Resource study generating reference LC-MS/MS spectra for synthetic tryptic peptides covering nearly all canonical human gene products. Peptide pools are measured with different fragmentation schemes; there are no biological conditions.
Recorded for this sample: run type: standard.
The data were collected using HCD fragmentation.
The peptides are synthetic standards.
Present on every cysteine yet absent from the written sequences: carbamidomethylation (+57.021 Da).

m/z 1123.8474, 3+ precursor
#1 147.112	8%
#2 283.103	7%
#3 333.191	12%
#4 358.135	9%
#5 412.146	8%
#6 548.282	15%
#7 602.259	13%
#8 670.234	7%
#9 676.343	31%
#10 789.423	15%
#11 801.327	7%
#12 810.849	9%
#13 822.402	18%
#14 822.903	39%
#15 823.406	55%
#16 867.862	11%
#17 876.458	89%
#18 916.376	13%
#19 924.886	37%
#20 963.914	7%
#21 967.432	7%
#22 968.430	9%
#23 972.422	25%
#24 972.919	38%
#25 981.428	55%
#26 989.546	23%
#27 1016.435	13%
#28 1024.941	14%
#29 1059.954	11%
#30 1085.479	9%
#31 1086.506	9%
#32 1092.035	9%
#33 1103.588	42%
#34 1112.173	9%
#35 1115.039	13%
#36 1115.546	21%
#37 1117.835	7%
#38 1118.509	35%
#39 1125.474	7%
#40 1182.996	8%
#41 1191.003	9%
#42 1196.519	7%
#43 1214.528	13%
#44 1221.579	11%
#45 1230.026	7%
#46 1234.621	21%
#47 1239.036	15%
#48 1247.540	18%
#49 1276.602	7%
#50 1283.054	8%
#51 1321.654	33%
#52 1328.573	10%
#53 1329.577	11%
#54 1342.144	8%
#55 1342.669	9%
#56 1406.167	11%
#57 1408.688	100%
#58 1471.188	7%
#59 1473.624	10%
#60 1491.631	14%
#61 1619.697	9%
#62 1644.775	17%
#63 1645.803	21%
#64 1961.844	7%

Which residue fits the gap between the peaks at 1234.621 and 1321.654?
Measured gap 87.033 versus residue mass 87.032: a match to serine (S).

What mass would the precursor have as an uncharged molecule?
The expression (m/z − 1.00728) × 3 evaluates to 3368.520 Da.

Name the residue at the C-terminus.
K = lysine.

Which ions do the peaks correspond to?
y1 +K 147.112; y2 +W 333.191; y4 +NT 548.282; y5 +Q 676.343; y6 +I 789.423; y7 +S 876.458; y8 +I 989.546; y9 +N 1103.588; y10 +M 1234.621; y11 +S 1321.654; y12 +S 1408.688; y23(2+) 1406.167; b7 801.327; b9 +QR 1085.479; b10 +E 1214.528; b11 +N 1328.573; b12 +Y 1491.631; b13 +Q 1619.697; b14(2+) +D 867.862; b15(2+) +N 924.886; b16 +I 1961.844; b16(2+) 981.428; b17(2+) +S 1024.941; b20(2+) +SMN 1191.003; b21(2+) +I 1247.540; y21-NH3(2+) 1276.602; b3-H2O 283.103; b4-H2O 412.146; b6-H2O 670.234; b10-H2O 1196.519; b12-H2O 1473.624; b15-NH3(2+) 916.376; b16-H2O(2+) 972.422; b16-NH3(2+) 972.919; b17-NH3(2+) 1016.435; b18-NH3(2+) 1059.954; b19-NH3(2+) 1125.474; b21-NH3(2+) 1239.036; precursor-H2O(3+) 1117.835; int(QDN) 358.135; b11+i 1329.577

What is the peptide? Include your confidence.
EGNEEEIQRENYQDNISSMNISIQNTWK
ID confidence: very strong, 99%
Next best: none found

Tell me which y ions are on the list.
y1, y2, y4, y5, y6, y7, y8, y9, y10, y11, y12 and y23.

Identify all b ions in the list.
b7, b9, b10, b11, b12, b13, b14, b15, b16, b17, b20 and b21.

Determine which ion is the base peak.
Peak m/z 1408.688 -> y12: the last 12 residues (SSMNISIQNTWK), charge 1+.